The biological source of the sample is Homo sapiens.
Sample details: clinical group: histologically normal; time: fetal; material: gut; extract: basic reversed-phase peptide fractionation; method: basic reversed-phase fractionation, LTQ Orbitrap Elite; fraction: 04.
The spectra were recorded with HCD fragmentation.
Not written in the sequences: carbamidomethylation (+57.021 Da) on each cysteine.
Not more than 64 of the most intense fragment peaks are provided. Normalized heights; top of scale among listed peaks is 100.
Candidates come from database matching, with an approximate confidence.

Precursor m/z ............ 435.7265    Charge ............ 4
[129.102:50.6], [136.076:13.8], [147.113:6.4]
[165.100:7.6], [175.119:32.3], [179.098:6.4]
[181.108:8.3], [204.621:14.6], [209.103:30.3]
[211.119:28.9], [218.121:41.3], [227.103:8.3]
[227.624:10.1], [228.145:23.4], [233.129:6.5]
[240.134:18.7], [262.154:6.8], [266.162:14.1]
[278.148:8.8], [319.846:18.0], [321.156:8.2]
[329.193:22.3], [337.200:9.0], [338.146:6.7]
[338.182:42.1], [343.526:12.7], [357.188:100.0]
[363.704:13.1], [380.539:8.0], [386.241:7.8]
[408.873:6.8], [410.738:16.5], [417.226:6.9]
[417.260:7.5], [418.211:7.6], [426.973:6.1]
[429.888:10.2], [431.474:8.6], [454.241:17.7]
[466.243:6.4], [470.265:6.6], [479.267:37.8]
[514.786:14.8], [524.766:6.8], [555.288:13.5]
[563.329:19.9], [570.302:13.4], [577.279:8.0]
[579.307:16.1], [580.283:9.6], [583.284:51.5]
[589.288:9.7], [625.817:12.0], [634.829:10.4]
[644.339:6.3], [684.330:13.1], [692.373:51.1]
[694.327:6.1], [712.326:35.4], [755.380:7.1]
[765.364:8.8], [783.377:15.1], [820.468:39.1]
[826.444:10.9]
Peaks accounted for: 136.076: Y immonium, 175.119: y(1)+, 179.098: b(3)++, 181.108: int(AH-CO), 209.103: int(AH), 211.119: b(2)-NH3+, 218.121: y(3)++, 227.103: int(EP), 227.624: b(4)++, 228.145: b(2)+, 266.162: int(HK), 319.846: y(7)+++, 321.156: y(2)-NH3+, 329.193: a(3)+, 337.200: int(AHK), 338.146: int(EAH), 338.182: y(2)+, 343.526: y(8)+++, 357.188: b(3)+, 386.241: int(KEK), 410.738: y(6)++, 417.226: y(3)-H2O+, 418.211: y(3)-NH3+, 454.241: b(4)+, 466.243: int(EAHK), 470.265: y(7)-H2O++, 479.267: y(7)++, 514.786: y(8)++, 524.766: b(9)++, 555.288: a(5)+, 563.329: y(4)+, 570.302: y(9)-H2O++, 579.307: y(9)++, 580.283: b(10)-H2O++, 583.284: b(5)+, 589.288: b(10)++, 634.829: y(10)-H2O++, 684.330: a(6)+, 692.373: y(5)+, 712.326: b(6)+, 820.468: y(6)+
Ranking:
1) AREPEEAHKEKPYR	very high, 99%
Mods: none
Calculated mass: 1738.8751 Da
Precursor mass error: +1.0 ppm
Bonds covered: 12 of 13
Protein: Polynucleotide 5'-hydroxyl-kinase NOL9 (NOL9, Q5SY16)
Protein positions: 680-693
Organism: Homo sapiens
Order taken from the database: A1-R2